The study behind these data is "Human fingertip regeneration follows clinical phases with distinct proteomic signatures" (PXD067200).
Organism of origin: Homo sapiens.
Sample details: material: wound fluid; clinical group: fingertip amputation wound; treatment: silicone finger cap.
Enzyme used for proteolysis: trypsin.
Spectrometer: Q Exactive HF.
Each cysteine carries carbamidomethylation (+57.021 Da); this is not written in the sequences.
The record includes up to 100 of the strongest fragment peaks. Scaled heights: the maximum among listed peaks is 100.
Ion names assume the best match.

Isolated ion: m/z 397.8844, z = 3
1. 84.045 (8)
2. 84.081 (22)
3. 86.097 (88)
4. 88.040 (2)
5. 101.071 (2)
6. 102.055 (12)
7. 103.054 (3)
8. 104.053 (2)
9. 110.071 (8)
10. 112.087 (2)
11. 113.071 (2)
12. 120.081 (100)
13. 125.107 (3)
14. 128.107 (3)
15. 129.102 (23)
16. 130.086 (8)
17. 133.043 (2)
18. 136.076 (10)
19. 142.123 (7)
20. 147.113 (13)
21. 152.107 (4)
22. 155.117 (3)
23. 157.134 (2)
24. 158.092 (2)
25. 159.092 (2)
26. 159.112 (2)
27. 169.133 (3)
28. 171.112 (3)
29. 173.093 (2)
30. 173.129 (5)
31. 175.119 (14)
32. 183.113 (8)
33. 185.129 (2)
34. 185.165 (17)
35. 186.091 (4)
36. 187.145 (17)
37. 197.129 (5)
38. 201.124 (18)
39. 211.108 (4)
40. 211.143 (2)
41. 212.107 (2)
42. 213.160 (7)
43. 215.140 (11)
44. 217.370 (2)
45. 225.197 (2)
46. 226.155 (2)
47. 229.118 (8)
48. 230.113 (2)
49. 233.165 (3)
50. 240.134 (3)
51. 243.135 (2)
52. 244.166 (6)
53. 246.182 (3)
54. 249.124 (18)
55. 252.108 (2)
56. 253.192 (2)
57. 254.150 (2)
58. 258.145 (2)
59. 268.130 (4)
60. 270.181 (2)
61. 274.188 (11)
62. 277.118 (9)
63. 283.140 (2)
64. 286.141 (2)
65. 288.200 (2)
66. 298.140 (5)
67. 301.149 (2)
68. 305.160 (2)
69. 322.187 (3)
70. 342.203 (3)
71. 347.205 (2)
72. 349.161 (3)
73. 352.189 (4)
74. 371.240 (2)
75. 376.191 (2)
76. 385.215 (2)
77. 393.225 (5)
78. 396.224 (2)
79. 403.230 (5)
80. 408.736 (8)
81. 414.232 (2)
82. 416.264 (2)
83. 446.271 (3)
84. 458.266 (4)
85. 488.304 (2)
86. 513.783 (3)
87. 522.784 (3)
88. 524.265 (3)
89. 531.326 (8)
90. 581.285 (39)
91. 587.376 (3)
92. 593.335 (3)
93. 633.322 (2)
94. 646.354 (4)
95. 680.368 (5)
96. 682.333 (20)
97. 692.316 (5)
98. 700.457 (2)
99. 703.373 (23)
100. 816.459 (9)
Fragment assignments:
  175.119 y1
  352.189 y6^2
  816.459 y7
  408.736 y7^2
  229.118 b2
  376.191 b3
  703.373 b6
  158.092 y1-NH3
  211.108 b2-H2O
  88.040 a1
  201.124 a2
  414.232 int(VDKA)
  84.081 imm(K-NH3)
  86.097 imm(L/I)
  112.087 imm(R-NH3)
  120.081 imm(F)
First choice: DLFLDVDKAR
Probability correct: 0.95
Could also be: none
Chemical formula: C53H86N14O17; Mass error: +1.5 ppm; Intensity explained: 42%; Precursor neutral mass: 1190.631 Da; Residues whose order the peaks leave open: D1-L2, D5-V6, D7-A9